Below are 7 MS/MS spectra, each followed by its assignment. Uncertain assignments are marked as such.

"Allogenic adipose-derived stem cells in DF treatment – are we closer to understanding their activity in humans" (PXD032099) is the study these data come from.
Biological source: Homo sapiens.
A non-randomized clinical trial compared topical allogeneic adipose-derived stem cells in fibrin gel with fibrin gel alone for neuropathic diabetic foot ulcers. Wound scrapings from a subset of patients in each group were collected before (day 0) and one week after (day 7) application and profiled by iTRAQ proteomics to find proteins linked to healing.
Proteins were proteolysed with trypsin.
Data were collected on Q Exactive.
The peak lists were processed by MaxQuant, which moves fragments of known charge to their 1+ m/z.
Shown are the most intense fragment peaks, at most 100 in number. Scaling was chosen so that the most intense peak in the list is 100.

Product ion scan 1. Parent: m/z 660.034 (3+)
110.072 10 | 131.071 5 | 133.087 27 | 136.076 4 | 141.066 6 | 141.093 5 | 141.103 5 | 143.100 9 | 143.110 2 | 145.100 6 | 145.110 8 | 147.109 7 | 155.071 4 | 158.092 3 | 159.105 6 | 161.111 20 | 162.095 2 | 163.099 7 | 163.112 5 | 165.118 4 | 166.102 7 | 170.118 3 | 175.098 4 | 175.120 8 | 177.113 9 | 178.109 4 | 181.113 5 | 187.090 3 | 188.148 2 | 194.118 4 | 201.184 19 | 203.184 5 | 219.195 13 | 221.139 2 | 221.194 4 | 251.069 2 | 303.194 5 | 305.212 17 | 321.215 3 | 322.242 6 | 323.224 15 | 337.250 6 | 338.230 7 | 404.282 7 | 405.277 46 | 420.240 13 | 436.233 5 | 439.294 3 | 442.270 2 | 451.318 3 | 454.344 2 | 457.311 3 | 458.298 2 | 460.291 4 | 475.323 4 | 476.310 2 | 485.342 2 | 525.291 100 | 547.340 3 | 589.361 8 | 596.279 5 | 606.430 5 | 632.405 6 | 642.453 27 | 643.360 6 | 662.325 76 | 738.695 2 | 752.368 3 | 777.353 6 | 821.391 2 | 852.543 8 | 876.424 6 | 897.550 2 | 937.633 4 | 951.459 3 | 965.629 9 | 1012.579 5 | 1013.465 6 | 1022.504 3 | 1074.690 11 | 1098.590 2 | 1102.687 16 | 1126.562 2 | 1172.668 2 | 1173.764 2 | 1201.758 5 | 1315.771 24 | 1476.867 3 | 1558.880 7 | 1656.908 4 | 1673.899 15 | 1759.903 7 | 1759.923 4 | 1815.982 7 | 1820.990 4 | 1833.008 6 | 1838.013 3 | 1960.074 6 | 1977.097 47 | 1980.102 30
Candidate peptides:
  [iTRAQ8plex]-DK[iTRAQ8plex]LHVDPENFR: 0.99
Modified residues: an iTRAQ 8-plex tag on the N-terminus and an iTRAQ 8-plex tag on K2
Formula: C74[13C]14H140N24[15N]2O25
Peak annotations: 110.072 H immonium, 158.092 y1-NH3, 175.120 y1, 305.212 tag ion, 420.240 b1, 436.233 y3, 662.325 y5, 777.353 y6, 852.543 b2, 876.424 y7, 937.633 a3, 965.629 b3, 1074.690 a4, 1102.687 b4, 1126.562 y9, 1173.764 a5, 1201.758 b5, 1558.880 y10, 1656.908 b9

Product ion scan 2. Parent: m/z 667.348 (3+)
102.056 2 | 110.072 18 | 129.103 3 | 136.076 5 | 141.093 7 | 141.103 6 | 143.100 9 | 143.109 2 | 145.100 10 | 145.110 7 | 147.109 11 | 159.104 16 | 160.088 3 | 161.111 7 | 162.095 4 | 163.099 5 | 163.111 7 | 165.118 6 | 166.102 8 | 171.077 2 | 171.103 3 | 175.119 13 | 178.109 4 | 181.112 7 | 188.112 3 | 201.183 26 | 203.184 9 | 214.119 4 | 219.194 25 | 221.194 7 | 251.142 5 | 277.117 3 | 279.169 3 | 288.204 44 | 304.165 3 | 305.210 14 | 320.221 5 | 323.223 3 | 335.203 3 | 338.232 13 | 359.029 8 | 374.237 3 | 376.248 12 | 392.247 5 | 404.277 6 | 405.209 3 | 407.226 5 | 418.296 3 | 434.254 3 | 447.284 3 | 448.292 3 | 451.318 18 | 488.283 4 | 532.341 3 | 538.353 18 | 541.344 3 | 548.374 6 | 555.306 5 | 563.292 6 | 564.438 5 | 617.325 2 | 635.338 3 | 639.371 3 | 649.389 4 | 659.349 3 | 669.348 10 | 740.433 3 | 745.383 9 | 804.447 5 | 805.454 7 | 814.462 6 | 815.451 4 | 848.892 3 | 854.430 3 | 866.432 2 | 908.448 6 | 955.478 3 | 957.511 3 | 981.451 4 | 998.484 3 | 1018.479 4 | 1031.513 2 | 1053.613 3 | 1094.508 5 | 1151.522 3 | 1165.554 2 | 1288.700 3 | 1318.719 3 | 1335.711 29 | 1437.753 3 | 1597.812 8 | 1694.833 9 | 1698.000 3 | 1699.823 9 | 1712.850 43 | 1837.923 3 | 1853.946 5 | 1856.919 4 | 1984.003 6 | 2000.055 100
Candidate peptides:
  [iTRAQ8plex]-EELQVTAGRHGDDLR: 0.95
Modified residues: an iTRAQ 8-plex tag on the N-terminus
Formula: C76[13C]7H138N27[15N]O29
Peak annotations: 102.056 E immonium, 110.072 H immonium, 175.119 y1, 288.204 y2, 305.210 tag ion, 434.254 b1, 563.292 b2, 804.447 b4, 908.448 y8-NH3, 1288.700 b9, 1437.753 y13, 1597.812 b12, 1694.833 b13-H2O, 1712.850 b13, 2000.055 parent

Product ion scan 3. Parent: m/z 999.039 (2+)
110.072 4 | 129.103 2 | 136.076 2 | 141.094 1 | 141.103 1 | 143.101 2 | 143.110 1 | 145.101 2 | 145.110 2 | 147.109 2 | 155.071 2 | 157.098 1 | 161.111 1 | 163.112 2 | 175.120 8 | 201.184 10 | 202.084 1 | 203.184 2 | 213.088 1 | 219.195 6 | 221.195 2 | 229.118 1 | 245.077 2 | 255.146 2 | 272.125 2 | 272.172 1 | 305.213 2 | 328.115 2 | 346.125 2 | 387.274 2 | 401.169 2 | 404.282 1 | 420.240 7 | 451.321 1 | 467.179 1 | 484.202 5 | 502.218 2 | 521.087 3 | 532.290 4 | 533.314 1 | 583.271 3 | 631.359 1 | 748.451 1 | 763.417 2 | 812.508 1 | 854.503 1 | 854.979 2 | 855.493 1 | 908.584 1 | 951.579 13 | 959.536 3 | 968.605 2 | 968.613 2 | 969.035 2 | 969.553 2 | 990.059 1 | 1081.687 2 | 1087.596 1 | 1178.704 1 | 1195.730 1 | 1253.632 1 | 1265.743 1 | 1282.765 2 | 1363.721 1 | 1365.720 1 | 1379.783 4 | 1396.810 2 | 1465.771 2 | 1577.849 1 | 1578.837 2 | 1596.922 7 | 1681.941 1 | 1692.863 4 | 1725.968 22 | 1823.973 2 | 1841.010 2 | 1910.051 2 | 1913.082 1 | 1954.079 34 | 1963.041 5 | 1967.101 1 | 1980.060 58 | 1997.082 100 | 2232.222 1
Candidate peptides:
  [iTRAQ8plex]-DLTEFQTNLVPYPR: 0.90
Modified residues: an iTRAQ 8-plex tag on the N-terminus
Formula: C84[13C]7H141N22[15N]O27
Peak annotations: 136.076 Y immonium, 175.120 y1, 255.146 y2-NH3, 272.172 y2, 305.213 tag ion, 420.240 b1, 532.290 y4, 533.314 b2, 631.359 y5, 763.417 b4, 959.536 y8, 1087.596 y9, 1253.632 b8, 1363.721 y11, 1465.771 b10, 1577.849 y13, 1997.082 parent

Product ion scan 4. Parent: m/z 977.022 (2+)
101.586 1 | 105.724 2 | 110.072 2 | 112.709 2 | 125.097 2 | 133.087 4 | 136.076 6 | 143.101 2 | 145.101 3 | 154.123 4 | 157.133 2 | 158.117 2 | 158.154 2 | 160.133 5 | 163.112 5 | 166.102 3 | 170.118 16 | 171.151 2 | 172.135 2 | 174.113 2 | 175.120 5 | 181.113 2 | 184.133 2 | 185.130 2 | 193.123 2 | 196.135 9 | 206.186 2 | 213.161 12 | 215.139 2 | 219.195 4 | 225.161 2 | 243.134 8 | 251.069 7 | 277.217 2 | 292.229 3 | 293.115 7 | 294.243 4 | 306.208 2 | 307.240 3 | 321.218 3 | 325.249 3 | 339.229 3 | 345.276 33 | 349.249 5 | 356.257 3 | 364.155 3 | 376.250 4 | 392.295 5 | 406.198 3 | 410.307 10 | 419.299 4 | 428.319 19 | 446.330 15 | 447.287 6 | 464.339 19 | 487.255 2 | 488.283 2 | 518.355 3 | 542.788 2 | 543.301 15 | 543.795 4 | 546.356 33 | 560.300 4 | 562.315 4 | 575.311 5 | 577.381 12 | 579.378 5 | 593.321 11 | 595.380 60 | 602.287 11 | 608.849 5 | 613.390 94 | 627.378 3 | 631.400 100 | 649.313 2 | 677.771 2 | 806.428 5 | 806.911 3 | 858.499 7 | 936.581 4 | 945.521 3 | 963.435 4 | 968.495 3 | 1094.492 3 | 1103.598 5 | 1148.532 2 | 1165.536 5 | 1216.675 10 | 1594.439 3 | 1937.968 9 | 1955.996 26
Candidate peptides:
  [iTRAQ8plex]-AAVPSGASTGIYEALEL: 0.80
  anything else: 0.20
Peak annotations: 136.076 Y immonium, 243.134 y2-H2O, 376.250 b1, 447.287 b2, 518.355 a3, 546.356 b3, 858.499 b7, 1103.598 b10, 1216.675 b11

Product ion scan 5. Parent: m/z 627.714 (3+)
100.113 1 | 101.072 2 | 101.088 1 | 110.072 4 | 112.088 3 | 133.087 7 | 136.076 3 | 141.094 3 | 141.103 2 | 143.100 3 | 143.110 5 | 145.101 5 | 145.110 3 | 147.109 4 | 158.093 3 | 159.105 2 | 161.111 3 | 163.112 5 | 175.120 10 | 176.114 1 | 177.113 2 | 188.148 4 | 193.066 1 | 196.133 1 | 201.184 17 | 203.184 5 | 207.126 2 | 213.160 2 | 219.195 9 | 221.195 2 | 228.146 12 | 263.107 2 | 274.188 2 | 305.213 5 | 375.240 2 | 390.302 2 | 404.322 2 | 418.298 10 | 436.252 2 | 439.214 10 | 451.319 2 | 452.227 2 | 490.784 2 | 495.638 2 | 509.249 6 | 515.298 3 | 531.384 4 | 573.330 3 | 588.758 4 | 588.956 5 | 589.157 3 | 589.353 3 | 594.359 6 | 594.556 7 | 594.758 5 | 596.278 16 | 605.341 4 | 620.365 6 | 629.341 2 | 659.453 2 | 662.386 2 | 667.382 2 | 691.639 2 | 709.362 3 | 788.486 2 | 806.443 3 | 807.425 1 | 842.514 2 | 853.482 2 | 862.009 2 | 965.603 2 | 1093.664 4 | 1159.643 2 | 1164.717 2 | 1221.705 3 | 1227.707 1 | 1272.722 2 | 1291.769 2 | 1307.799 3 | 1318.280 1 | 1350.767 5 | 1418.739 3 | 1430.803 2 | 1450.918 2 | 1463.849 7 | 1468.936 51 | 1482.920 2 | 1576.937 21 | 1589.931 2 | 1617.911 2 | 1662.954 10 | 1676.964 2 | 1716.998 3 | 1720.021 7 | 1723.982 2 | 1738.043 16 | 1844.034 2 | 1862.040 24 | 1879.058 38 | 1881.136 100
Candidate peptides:
  [iTRAQ8plex]-LLQEQGTK[iTRAQ8plex]TVR: 0.85
  anything else: 0.15
Modified residues: an iTRAQ 8-plex tag on the N-terminus and an iTRAQ 8-plex tag on K8
Formula: C68[13C]14H145N23[15N]2O24
Peak annotations: 101.072 Q immonium, 112.088 R-NH3 immonium, 158.093 y1-NH3, 175.120 y1, 274.188 y2, 305.213 tag ion, 375.240 y3, 390.302 a1, 418.298 b1, 531.384 b2, 667.382 y9-NH3++, 788.486 b4, 965.603 y6, 1093.664 y7, 1350.767 y9, 1463.849 y10, 1589.931 b9-H2O, 1881.136 parent

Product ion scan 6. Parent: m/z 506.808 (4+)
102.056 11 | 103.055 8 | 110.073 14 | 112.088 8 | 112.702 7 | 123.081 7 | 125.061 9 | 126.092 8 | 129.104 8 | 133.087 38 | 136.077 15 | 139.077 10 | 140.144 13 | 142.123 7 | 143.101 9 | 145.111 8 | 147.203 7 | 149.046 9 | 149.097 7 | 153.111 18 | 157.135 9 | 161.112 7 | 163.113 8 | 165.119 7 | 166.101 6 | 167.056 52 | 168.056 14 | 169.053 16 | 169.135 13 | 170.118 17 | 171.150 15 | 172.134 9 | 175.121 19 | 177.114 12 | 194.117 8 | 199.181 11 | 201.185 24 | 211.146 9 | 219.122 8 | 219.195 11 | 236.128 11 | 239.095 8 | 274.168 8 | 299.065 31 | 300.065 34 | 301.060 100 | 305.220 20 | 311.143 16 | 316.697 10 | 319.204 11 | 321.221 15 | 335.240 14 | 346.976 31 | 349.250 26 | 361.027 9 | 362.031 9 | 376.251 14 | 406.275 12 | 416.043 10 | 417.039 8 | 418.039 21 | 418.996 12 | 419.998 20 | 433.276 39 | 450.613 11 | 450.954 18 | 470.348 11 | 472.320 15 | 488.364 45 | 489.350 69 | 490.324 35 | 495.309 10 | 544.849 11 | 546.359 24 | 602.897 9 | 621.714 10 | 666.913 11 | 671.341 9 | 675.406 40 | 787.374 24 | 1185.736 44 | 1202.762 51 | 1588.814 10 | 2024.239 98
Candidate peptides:
  [iTRAQ8plex]-AGLQ[Deamidated]FPVGRVHRLLR: 0.45
  anything else: 0.55
Peak annotations: 110.073 H immonium, 112.088 R-NH3 immonium, 175.121 y1, 376.251 b1, 433.276 b2, 450.613 y11+++, 495.309 y8-NH3++, 544.849 y9-NH3++, 546.359 b3, 666.913 y11-NH3++, 675.406 b4, 1185.736 y10-NH3, 1202.762 y10, 2024.239 parent

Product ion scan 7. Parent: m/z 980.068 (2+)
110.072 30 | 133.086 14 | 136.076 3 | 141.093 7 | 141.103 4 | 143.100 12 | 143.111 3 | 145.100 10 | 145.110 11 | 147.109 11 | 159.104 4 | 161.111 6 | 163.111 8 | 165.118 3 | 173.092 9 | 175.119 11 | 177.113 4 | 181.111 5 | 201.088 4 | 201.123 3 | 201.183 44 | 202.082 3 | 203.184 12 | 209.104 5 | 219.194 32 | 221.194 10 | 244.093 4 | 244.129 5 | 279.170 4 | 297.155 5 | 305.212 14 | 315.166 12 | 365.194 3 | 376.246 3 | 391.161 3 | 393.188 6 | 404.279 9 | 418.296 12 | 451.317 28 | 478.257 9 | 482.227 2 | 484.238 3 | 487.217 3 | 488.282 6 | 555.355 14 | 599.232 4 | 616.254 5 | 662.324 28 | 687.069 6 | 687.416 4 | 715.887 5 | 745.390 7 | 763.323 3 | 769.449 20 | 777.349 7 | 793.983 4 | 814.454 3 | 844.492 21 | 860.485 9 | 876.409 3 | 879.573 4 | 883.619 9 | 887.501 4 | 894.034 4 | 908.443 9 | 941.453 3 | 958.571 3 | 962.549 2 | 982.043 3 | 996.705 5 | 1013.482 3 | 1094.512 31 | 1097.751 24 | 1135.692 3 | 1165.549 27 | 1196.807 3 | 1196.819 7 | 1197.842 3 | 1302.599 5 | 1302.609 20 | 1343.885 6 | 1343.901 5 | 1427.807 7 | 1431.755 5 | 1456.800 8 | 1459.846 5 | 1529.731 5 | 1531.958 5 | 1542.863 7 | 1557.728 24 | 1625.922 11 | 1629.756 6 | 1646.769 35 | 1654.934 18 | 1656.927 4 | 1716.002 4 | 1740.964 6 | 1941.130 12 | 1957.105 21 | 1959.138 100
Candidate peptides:
  TAAENEFVTLK[iTRAQ8plex]K[iTRAQ8plex]: 0.90
Modified residues: an iTRAQ 8-plex tag on K11 and an iTRAQ 8-plex tag on K12
Formula: C74[13C]14H147N21[15N]2O26
Peak annotations: 145.100 a2, 173.092 b2, 244.129 b3, 305.212 tag ion, 451.317 y1, 487.217 b5, 599.232 b6-NH3, 616.254 b6, 763.323 b7, 793.983 y8++, 883.619 y2, 894.034 y10++, 996.705 y3, 1097.751 y4, 1196.819 y5, 1343.885 y6, 1716.002 y9, 1959.138 parent